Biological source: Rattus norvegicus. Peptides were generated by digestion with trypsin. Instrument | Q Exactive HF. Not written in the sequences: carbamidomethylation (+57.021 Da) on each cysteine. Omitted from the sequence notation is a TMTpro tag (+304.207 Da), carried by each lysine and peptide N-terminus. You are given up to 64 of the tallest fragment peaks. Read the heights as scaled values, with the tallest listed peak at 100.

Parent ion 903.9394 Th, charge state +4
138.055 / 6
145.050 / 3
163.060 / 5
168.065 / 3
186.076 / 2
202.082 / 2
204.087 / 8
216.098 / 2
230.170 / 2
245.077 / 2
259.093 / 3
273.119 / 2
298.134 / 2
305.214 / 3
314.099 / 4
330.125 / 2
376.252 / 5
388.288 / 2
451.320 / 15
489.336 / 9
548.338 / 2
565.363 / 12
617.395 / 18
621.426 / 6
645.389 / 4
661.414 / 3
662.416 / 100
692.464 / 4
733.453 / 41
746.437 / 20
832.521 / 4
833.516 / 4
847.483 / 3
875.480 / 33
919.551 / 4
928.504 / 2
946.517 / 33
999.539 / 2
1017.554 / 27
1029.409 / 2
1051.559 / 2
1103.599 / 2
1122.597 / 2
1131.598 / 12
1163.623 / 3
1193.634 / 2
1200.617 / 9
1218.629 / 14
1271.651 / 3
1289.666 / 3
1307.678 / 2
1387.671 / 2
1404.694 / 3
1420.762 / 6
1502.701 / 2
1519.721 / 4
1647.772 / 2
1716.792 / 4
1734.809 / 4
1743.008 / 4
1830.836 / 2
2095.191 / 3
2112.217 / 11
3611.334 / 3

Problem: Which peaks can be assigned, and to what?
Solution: {"662.416": "y(3)", "733.453": "y(4)", "946.517": "b(6)", "875.480": "b(5)", "1017.554": "b(7)", "746.437": "b(4)", "617.395": "b(3)", "451.320": "y(1)", "1218.629": "b(9)", "565.363": "y(2)", "1131.598": "b(8)", "489.336": "b(2)", "1200.617": "b(9)-H2O", "376.252": "b(1)", "645.389": "y(3)-NH3", "1734.809": "b(14)", "1716.792": "b(14)-H2O", "1519.721": "b(12)", "919.551": "y(6)", "832.521": "y(5)", "1404.694": "b(11)", "1289.666": "b(10)", "259.093": "int(EE)", "847.483": "a(5)", "1163.623": "y(8)", "305.214": "intact tag", "1271.651": "b(10)-H2O", "202.082": "int(NS)", "999.539": "b(7)-H2O", "928.504": "b(6)-H2O", "245.077": "int(DE)", "1502.701": "b(12)-NH3", "1387.671": "b(11)-NH3", "548.338": "y(2)-NH3", "216.098": "int(QS)", "273.119": "int(ANS)", "1830.836": "b(16)-H2O", "1647.772": "b(13)", "1103.599": "a(8)"}

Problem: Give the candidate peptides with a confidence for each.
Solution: ALQEEAANSADDQSGGANTDSLDESVAPNK
Conf.: confident

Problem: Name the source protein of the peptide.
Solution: Double-stranded RNA-specific adenosine deaminase (Adar, P55266), residues 629 to 658.

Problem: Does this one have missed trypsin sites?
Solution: No, none.